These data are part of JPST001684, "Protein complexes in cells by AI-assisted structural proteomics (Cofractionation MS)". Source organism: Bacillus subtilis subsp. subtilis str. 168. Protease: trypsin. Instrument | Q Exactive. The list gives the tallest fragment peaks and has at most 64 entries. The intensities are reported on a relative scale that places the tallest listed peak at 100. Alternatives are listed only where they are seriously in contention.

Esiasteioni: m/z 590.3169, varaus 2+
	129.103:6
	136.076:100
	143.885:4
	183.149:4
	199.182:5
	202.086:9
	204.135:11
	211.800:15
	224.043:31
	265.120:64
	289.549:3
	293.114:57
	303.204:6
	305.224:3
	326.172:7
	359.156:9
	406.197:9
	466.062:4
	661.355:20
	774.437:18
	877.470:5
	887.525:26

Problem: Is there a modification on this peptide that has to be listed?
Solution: Negative.

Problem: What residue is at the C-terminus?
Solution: Lysine [K].

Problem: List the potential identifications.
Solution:
1) YELLTEQVGK, near certain

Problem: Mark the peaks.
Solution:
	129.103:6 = y1-H2O
	136.076:100 = imm Y
	143.885:4 = ?
	183.149:4 = ?
	199.182:5 = ?
	202.086:9 = ?
	204.135:11 = y2
	211.800:15 = ?
	224.043:31 = ?
	265.120:64 = a2
	289.549:3 = ?
	293.114:57 = b2
	303.204:6 = y3
	305.224:3 = ?
	326.172:7 = ?
	359.156:9 = int. TEQ
	406.197:9 = b3
	466.062:4 = ?
	661.355:20 = y6
	774.437:18 = y7
	877.470:5 = ?
	887.525:26 = y8